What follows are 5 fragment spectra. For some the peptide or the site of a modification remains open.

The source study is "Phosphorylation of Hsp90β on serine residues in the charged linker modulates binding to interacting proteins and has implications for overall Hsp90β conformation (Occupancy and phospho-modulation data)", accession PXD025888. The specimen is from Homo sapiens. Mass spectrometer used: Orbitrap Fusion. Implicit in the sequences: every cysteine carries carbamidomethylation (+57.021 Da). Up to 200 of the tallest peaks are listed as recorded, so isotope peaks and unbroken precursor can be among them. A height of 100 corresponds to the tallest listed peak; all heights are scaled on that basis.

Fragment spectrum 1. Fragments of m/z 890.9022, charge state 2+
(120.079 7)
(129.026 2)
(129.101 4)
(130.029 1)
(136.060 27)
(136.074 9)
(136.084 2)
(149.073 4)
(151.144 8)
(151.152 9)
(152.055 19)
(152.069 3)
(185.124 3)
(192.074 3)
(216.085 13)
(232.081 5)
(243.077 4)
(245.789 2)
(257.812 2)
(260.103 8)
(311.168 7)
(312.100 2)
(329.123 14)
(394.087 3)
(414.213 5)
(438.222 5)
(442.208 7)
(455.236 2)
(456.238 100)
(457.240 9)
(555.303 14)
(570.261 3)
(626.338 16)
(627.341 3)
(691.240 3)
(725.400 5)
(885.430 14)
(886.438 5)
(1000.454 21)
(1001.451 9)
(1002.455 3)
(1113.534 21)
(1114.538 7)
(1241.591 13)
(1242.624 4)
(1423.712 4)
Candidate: MQS(ph)LQLDCVAVPSSR(+10) - 99%
Mods: phosphorylation on S3 and a heavy SILAC label on R15
Molecular formula: C63[13C]6H120N17[15N]4O27PS2
Bonds covered: 10 of 14
Identified fragments: 185.124 = y1, 243.077 = b2-NH3, 260.103 = b2, 329.123 = b3-H3PO4, 438.222 = y4-H2O, 442.208 = b4-H3PO4, 456.238 = y4, 457.240 = y4+i, 555.303 = y5, 570.261 = b5-H3PO4, 626.338 = y6, 627.341 = y6+i, 725.400 = y7, 885.430 = y8, 886.438 = y8+i, 1000.454 = y9, 1001.451 = y9+i, 1002.455 = y9+2i, 1113.534 = y10, 1114.538 = y10+i, 1241.591 = y11, 1423.712 = y13-H3PO4

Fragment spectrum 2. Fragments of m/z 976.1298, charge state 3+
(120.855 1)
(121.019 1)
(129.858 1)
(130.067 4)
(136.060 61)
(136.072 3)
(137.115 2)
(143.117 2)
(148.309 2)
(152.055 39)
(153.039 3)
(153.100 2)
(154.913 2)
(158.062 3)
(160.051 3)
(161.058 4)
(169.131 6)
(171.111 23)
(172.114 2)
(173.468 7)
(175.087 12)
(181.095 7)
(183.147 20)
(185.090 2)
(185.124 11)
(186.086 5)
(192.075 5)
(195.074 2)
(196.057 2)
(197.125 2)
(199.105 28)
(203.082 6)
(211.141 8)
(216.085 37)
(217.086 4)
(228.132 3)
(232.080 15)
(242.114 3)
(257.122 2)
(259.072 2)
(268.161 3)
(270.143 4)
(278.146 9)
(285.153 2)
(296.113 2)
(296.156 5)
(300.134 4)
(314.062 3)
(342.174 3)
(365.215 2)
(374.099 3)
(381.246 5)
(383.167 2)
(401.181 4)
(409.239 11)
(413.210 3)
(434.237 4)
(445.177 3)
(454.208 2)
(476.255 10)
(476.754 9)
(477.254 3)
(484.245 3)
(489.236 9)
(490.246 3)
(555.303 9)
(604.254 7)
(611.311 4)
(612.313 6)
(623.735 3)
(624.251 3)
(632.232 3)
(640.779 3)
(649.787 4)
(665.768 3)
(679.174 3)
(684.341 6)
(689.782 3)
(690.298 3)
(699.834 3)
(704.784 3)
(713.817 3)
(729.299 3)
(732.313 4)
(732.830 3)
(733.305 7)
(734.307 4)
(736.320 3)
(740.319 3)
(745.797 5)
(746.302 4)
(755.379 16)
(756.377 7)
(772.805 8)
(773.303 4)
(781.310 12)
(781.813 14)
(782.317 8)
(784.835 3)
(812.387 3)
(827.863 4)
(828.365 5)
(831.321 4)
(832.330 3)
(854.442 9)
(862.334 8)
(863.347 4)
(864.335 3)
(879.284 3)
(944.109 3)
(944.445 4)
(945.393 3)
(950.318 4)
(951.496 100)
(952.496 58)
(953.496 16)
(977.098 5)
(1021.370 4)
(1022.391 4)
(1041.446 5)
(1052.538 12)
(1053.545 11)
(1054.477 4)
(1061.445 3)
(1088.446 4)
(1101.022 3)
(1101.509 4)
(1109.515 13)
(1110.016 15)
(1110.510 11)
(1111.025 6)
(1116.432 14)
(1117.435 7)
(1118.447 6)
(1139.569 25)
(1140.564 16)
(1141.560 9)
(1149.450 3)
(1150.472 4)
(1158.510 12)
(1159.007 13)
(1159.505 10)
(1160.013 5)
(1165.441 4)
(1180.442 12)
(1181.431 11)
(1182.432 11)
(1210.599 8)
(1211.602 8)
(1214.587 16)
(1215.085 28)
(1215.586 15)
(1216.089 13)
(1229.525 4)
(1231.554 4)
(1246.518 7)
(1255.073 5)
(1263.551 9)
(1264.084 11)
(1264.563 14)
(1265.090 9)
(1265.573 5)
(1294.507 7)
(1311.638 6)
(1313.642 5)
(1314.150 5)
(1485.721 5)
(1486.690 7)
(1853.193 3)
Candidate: MAPTPIPTR(+10)S(ph)PSDSSTASTPVAEQIER(+10) - 70% or MAPTPIPTR(+10)SPS(ph)DSSTASTPVAEQIER(+10) - 15% or MAPTPIPT(ph)R(+10)SPSDSSTASTPVAEQIER(+10) - 5%
The fragments leave the site open.
Identified fragments for the leading candidate: 175.087 = a2, 185.124 = y1, 203.082 = b2, 268.161 = int PVA, 270.143 = int APT, 296.156 = y2-H2O, 300.134 = b3, 365.215 = int PTR(+10), 383.167 = b4-H2O, 401.181 = b4, 409.239 = y3-H2O, 476.255 = y8²⁺, 476.754 = y8²⁺+i, 477.254 = y8²⁺+2i, 555.303 = y4, 611.311 = b6, 684.341 = y5, 699.834 = y13²⁺, 755.379 = y6, 756.377 = y6+i, 854.442 = y7, 951.496 = y8, 952.496 = y8+i, 953.496 = y8+2i, 1052.538 = y9, 1053.545 = y9+i, 1109.515 = y21-H3PO4²⁺, 1110.016 = y21-H3PO4²⁺+i, 1110.510 = y21-H3PO4²⁺+2i, 1111.025 = y21-H3PO4²⁺+3i, 1139.569 = y10, 1140.564 = y10+i, 1141.560 = y10+2i, 1158.510 = y21²⁺, 1159.007 = y21²⁺+i, 1159.505 = y21²⁺+2i, 1160.013 = y21²⁺+3i, 1210.599 = y11, 1211.602 = y11+i, 1214.587 = y23-H3PO4²⁺, 1215.085 = y23-H3PO4²⁺+i, 1215.586 = y23-H3PO4²⁺+2i, 1216.089 = y23-H3PO4²⁺+3i, 1255.073 = y23-NH3²⁺, 1263.551 = y23²⁺, 1311.638 = y12, 1313.642 = y25-H3PO4²⁺, 1314.150 = y25-H3PO4²⁺+i, 1485.721 = y14

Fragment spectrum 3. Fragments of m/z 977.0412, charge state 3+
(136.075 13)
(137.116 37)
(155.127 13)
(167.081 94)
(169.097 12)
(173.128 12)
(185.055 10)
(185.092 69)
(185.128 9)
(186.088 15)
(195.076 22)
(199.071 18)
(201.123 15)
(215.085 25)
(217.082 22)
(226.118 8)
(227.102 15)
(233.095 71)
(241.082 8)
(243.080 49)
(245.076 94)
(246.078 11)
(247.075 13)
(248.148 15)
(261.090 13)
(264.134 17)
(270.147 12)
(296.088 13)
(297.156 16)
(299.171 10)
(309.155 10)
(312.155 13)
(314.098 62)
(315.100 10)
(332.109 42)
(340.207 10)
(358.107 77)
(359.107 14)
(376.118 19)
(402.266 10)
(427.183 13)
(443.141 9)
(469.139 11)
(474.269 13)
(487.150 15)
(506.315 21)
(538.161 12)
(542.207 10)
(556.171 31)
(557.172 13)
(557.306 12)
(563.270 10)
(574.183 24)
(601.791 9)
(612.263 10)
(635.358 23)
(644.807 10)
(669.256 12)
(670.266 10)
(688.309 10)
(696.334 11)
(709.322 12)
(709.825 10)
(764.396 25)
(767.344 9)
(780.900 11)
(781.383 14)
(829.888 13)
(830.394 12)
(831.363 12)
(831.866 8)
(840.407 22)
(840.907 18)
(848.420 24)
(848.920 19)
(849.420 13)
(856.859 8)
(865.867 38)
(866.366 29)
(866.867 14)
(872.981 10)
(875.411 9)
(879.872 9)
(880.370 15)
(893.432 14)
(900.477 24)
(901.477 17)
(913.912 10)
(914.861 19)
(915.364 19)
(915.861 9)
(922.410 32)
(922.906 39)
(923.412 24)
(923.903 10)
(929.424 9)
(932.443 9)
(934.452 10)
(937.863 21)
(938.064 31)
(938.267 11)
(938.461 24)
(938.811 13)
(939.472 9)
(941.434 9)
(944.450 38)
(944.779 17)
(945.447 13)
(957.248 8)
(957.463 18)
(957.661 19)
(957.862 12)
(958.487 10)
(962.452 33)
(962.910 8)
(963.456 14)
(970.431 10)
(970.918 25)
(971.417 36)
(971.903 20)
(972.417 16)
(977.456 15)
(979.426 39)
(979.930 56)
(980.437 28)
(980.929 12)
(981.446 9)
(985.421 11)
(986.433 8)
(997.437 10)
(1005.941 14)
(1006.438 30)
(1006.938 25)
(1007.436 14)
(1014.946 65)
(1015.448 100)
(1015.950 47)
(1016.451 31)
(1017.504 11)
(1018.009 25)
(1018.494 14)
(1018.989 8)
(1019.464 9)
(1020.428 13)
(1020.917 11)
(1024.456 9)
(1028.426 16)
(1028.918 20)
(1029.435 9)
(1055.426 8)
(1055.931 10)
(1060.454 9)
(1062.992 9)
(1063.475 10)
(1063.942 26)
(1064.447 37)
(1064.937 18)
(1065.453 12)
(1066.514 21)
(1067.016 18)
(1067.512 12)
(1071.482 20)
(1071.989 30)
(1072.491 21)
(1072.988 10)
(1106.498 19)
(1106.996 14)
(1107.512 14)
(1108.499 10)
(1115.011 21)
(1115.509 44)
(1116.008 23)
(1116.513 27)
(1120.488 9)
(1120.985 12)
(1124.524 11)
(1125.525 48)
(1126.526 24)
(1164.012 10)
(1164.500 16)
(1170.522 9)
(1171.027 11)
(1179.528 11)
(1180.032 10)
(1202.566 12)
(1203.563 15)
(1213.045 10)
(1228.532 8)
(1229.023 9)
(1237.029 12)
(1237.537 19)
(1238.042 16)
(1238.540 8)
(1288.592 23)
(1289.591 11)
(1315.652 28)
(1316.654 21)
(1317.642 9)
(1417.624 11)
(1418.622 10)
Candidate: EMDESLANLS(ph)EDEYYS(ph)EEER(+10)NAK(+8) - 99%
Mods: phosphorylation on S10, phosphorylation on S16, a heavy SILAC label on R20 and a heavy SILAC label on K23
Molecular formula: C101[13C]12H173N23[15N]6O55P2S
Bonds covered: 7 of 22
Identified fragments: 136.075 = Y immonium, 137.116 = y1-H2O, 155.127 = y1, 233.095 = a2, 243.080 = b2-H2O, 261.090 = b2, 299.171 = int LAN, 314.098 = int DES-H2O, 315.100 = int DES-H2O+i, 332.109 = int DES, 340.207 = y3, 358.107 = b3-H2O, 359.107 = b3-H2O+i, 376.118 = b3, 487.150 = b4-H2O, 506.315 = y4, 563.270 = y9-H3PO4²⁺, 574.183 = b5-H2O, 635.358 = y5, 709.322 = y11-H3PO4²⁺, 709.825 = y11-H3PO4²⁺+i, 764.396 = y6, 831.363 = y13-H3PO4²⁺, 831.866 = y13-H3PO4²⁺+i, 914.861 = y14-H3PO4²⁺, 915.364 = y14-H3PO4²⁺+i, 915.861 = y14-H3PO4²⁺+2i, 985.421 = b9-H2O, 986.433 = b9-H2O+i, 1028.426 = y16-H3PO4²⁺, 1028.918 = y16-H3PO4²⁺+i, 1029.435 = y16-H3PO4²⁺+2i, 1063.942 = y17-H3PO4²⁺, 1064.447 = y17-H3PO4²⁺+i, 1064.937 = y17-H3PO4²⁺+2i, 1065.453 = y17-H3PO4²⁺+3i, 1120.488 = y18-H3PO4²⁺, 1120.985 = y18-H3PO4²⁺+i, 1125.525 = y9-H3PO4, 1126.526 = y9-H3PO4+i, 1288.592 = y10-H3PO4, 1289.591 = y10-H3PO4+i, 1417.624 = y11-H3PO4, 1418.622 = y11-H3PO4+i

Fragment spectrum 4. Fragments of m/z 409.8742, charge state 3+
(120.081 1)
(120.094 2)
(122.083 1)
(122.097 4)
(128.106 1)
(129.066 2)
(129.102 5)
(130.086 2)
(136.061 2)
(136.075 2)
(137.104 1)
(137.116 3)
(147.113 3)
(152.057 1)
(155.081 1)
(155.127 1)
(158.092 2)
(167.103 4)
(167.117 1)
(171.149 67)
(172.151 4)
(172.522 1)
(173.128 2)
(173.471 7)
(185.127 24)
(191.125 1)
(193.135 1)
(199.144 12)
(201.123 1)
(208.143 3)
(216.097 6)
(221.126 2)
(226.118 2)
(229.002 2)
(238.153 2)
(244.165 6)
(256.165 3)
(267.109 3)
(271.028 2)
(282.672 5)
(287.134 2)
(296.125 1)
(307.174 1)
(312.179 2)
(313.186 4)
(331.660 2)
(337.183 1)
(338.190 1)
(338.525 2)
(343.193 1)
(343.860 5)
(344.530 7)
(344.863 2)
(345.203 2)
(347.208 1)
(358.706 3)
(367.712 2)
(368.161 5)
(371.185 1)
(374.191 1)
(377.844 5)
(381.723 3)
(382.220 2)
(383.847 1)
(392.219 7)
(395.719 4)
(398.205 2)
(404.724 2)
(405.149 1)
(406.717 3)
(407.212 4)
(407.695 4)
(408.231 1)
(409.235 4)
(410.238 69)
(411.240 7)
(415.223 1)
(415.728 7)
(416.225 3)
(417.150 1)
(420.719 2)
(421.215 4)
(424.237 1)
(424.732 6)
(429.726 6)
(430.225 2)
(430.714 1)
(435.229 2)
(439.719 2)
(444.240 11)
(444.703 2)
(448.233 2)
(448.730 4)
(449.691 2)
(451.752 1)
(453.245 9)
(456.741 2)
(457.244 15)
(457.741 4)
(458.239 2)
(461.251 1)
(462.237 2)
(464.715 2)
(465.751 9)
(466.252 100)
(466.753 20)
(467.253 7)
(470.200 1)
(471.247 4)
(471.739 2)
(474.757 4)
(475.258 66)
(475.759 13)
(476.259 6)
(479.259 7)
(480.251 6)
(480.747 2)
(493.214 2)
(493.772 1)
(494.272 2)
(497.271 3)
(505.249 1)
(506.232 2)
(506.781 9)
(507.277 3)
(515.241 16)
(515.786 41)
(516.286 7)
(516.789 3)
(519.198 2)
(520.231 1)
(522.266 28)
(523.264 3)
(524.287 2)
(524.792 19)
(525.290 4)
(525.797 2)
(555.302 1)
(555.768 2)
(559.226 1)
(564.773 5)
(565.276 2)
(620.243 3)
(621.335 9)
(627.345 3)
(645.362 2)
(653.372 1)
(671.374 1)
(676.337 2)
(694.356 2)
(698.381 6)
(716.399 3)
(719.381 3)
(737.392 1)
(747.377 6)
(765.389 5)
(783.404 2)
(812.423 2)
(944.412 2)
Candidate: VVTNAR(+10)S(ph)PGAR(+10) - 95%
Mods: a heavy SILAC label on R6, phosphorylation on S7 and a heavy SILAC label on R11
Molecular formula: C34[13C]12H83N10[15N]8O18P
Bonds covered: 7 of 10
Identified fragments: 129.066 = int GA, 155.081 = int PG, 167.117 = y1-H2O, 171.149 = a2, 172.151 = a2+i, 173.128 = int VT-CO, 185.127 = y1, 199.144 = b2, 201.123 = int VT, 216.097 = int TN, 226.118 = int PGA, 238.153 = y2-H2O, 256.165 = y2, 287.134 = int TNA, 313.186 = y3, 358.706 = y7-H3PO4²⁺, 405.149 = int AR(+10)S(ph), 407.695 = y7²⁺, 415.728 = y8-H3PO4²⁺, 416.225 = y8-H3PO4²⁺+i, 453.245 = int TNAR(+10), 464.715 = y8²⁺, 466.252 = y9-H3PO4²⁺, 466.753 = y9-H3PO4²⁺+i, 467.253 = y9-H3PO4²⁺+2i, 479.259 = y5-H3PO4, 506.232 = y9-H2O²⁺, 515.241 = y9²⁺, 515.786 = y10-H3PO4²⁺, 516.286 = y10-H3PO4²⁺+i, 516.789 = y10-H3PO4²⁺+2i, 519.198 = int NAR(+10)S(ph), 555.768 = y10-H2O²⁺, 559.226 = y5-H2O, 564.773 = y10²⁺, 565.276 = y10²⁺+i, 645.362 = y6-H3PO4, 716.399 = y7-H3PO4

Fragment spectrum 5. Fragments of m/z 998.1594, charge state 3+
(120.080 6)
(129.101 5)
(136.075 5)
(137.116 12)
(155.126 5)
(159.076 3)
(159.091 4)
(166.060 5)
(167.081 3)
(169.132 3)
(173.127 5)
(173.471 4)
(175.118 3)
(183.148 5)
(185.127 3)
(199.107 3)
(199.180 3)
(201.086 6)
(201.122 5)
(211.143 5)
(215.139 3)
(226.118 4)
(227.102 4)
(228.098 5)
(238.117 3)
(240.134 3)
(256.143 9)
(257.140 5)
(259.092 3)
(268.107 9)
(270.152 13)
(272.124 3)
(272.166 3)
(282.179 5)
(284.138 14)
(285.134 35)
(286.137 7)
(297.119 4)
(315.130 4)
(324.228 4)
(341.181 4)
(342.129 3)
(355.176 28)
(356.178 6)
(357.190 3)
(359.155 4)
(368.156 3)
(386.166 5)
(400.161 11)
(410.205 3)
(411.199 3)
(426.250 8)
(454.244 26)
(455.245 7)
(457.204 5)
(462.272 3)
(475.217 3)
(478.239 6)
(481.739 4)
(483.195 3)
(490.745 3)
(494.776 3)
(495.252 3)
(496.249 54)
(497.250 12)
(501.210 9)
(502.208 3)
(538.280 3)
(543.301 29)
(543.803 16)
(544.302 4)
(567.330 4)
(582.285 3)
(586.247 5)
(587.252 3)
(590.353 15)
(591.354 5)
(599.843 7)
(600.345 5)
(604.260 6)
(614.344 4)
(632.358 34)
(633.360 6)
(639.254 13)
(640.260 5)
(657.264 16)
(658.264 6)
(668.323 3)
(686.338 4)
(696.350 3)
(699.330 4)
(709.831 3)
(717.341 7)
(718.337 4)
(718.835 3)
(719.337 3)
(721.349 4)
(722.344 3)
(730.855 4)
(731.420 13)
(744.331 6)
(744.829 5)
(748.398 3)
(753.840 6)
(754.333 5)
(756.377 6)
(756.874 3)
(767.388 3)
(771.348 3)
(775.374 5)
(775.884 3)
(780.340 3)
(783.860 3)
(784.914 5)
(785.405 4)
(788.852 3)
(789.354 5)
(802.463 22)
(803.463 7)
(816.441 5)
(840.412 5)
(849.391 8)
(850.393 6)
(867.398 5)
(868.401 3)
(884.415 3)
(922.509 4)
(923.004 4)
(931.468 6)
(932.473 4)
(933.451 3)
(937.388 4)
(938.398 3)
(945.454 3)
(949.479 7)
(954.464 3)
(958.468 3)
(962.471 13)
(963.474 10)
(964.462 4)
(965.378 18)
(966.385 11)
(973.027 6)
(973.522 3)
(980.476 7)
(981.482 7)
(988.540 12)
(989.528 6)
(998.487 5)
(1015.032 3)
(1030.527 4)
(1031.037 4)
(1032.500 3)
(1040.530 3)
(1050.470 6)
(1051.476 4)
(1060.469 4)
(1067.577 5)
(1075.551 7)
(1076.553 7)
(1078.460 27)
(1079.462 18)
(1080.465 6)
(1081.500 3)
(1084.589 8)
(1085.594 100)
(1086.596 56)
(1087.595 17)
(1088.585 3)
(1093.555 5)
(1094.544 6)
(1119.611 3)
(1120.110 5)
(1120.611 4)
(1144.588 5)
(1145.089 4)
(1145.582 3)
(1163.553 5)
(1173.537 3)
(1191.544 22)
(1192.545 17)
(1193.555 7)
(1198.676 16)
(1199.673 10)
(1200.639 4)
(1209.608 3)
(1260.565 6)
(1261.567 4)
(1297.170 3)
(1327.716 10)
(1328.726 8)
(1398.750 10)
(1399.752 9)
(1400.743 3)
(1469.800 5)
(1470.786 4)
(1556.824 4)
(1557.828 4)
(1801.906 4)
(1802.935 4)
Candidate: FHDTSS(ph)PLLISGTSAAELPWAVK(+8)PEDK(+8) - 70% or FHDTS(ph)SPLLISGTSAAELPWAVK(+8)PEDK(+8) - 25%
The fragments leave the site open.
Identified fragments for the leading candidate: 120.080 = F immonium, 137.116 = y1-H2O, 155.126 = y1, 159.076 = int GT, 159.091 = W immonium, 173.127 = int IS-CO, 183.148 = int PL-CO, 199.107 = int PE-CO, 201.086 = int AE, 201.122 = int IS, 211.143 = int PL, 227.102 = int PE, 256.143 = int PW-CO, 257.140 = a2, 270.152 = y2, 272.124 = int AAE, 284.138 = int PW, 285.134 = b2, 286.137 = b2+i, 324.228 = int PLL, 342.129 = int PED, 355.176 = int PWA, 356.178 = int PWA+i, 357.190 = int WAV, 359.155 = int SAAE, 400.161 = b3, 454.244 = int PWAV, 455.245 = int PWAV+i, 478.239 = y4-H2O, 483.195 = b8²⁺, 490.745 = b9-H3PO4²⁺, 494.776 = y8²⁺, 496.249 = y4, 497.250 = y4+i, 501.210 = b4, 502.208 = b4+i, 543.301 = y9²⁺, 543.803 = y9²⁺+i, 544.302 = y9²⁺+2i, 590.353 = int PWAVK(+8), 591.354 = int PWAVK(+8)+i, 599.843 = y10²⁺, 600.345 = y10²⁺+i, 614.344 = y5-H2O, 632.358 = y5, 633.360 = y5+i, 657.264 = b6-H3PO4, 658.264 = b6-H3PO4+i, 731.420 = y6, 788.852 = b15-H2O²⁺, 789.354 = b15-H2O²⁺+i, 802.463 = y7, 803.463 = y7+i, 867.398 = b8-H3PO4, 868.401 = b8-H3PO4+i, 937.388 = a8, 938.398 = a8+i, 965.378 = b8, 966.385 = b8+i, 980.476 = b9-H3PO4, 981.482 = b9-H3PO4+i, 988.540 = y8, 989.528 = y8+i, 1050.470 = a9, 1051.476 = a9+i, 1067.577 = y9-H2O, 1078.460 = b9, 1079.462 = b9+i, 1080.465 = b9+2i, 1085.594 = y9, 1086.596 = y9+i, 1087.595 = y9+2i, 1088.585 = y9+3i, 1093.555 = b10-H3PO4, 1094.544 = b10-H3PO4+i, 1119.611 = y21²⁺, 1120.110 = y21²⁺+i, 1120.611 = y21²⁺+2i, 1163.553 = a10, 1173.537 = b10-H2O, 1191.544 = b10, 1192.545 = b10+i, 1193.555 = b10+2i, 1198.676 = y10, 1199.673 = y10+i, 1260.565 = b11-H2O, 1261.567 = b11-H2O+i, 1297.170 = y24²⁺, 1327.716 = y11, 1328.726 = y11+i, 1398.750 = y12, 1399.752 = y12+i, 1400.743 = y12+2i, 1469.800 = y13, 1470.786 = y13+i, 1556.824 = y14, 1557.828 = y14+i